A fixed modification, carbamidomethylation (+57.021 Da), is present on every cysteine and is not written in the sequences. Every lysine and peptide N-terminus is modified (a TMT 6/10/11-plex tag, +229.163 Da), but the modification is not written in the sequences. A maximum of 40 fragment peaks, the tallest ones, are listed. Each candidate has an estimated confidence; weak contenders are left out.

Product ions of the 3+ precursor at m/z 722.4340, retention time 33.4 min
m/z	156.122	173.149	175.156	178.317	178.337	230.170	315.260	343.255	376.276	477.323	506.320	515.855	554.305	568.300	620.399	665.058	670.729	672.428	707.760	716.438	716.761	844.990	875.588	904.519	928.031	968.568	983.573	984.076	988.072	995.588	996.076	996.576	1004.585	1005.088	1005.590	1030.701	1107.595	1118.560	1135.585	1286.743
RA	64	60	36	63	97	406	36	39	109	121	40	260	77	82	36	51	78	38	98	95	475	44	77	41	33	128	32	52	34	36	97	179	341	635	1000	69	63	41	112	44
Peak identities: 376.276: y1; 477.323: y2; 1030.701: y5; 515.855: y5 2+; 343.255: b1; 506.320: b2; 1135.585: b7; 568.300: b7 2+; 844.990: b10 2+; 1118.560: b7-NH3; 315.260: a1; 1107.595: a7; 716.761: prec-NH3 3+; 230.170: cleaved tag
Ranked matches:
* LYRETNEPVKTK (prob. 90%)
PTMs: only the fixed ones
Precursor error: -1.0 ppm
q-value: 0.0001
Organism: Homo sapiens
Order taken from the database: R3-E7, P8-K10

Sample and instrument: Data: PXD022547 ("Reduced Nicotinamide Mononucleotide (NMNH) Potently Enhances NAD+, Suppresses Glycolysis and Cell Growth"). Sample species: Homo sapiens. Conditions of this sample: material: cultured cells. The protease here was trypsin. Peptides were fragmented with HCD and the spectra were recorded on Orbitrap Fusion Lumos.